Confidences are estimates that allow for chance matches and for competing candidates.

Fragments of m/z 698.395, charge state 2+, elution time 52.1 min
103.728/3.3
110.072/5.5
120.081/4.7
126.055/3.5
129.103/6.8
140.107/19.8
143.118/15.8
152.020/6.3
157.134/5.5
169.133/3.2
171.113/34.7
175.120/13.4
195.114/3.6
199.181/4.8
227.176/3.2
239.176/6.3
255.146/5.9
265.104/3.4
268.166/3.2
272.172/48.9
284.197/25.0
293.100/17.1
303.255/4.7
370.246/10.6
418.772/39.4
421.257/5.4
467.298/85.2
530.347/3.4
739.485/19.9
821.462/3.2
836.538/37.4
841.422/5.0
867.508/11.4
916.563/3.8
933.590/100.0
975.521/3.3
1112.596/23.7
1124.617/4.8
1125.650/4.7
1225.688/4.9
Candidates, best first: not identified
Neutral mass: 1394.775 Da

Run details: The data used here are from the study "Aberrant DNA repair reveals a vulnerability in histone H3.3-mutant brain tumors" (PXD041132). The material is from Homo sapiens. Sample conditions: strain: U2OS; material: cells (histone gel bands from total extract). Proteolytic enzyme: trypsin. Run on Q Exactive HF, fragmented with HCD.